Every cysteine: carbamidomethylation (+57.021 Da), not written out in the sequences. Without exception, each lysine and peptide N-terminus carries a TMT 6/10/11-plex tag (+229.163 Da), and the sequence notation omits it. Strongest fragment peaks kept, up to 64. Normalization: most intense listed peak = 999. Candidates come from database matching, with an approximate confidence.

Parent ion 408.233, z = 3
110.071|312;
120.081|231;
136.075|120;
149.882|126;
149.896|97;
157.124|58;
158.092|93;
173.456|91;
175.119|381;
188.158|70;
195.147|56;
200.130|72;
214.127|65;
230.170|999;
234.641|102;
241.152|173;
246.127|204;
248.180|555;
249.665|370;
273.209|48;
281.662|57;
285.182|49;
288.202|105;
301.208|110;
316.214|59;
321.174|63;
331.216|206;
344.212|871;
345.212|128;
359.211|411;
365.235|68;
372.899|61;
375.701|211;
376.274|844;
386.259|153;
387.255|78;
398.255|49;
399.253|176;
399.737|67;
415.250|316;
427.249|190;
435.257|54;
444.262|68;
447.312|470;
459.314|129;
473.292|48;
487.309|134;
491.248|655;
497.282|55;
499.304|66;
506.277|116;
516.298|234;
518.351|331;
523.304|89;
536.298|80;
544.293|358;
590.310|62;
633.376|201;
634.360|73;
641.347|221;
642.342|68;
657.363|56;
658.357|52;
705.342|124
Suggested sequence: NM(ox)VDAAK
How sure: 99%
Modified residues: oxidation on M2
Monoisotopic mass: 1221.6793 Da
Backbone bonds with an ion: 6 of 6
Observed mass: 1221.677 Da
Stretches of unproven order: none
Explained peaks: 230.170: whole tag; 344.212: b1; 376.274: y1; 491.248: b2; 447.312: y2; 518.351: y3; 641.347: b4-64; 633.376: y4; 427.249: b2-64; 705.342: b4; 590.310: b3; 316.214: a1

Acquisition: Source species: Arabidopsis thaliana. Sample details: material: seedling. Peptides were produced with trypsin as the protease. Acquired on Q Exactive with HCD.